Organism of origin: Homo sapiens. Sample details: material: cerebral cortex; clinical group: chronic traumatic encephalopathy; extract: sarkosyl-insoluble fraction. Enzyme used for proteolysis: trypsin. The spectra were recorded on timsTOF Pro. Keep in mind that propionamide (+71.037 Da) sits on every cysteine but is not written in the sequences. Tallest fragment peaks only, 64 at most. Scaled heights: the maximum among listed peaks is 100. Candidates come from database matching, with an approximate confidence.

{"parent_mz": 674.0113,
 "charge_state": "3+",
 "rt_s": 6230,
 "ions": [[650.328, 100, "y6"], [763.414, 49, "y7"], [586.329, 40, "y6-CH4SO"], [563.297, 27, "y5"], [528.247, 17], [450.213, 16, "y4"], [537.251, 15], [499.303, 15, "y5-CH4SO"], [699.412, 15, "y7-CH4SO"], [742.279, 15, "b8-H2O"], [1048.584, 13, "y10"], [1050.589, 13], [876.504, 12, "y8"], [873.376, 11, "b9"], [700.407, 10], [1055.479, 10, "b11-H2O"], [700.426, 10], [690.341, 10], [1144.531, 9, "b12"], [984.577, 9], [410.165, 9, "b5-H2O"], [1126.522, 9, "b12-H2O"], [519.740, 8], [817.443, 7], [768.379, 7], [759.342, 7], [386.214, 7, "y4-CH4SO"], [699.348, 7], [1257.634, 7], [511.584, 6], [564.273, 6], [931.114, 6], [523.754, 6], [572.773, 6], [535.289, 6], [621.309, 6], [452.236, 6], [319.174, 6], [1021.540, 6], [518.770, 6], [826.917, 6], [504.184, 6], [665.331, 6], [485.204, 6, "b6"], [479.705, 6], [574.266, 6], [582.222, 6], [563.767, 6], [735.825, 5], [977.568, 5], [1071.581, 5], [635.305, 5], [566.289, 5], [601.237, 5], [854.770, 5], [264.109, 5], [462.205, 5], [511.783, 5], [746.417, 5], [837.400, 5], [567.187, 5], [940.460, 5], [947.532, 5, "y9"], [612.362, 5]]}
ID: DGPSAGCTIVTALLSLAM[+15.9949]GR (prob. 90%)
Modifications: oxidation on M18; Molecular formula: C84H146N24O29S2; Calculated monoisotopic mass: 2019.0129 Da; Precursor error: -0.4 ppm; Matched intensity: 54%; Bond coverage: 9 of 19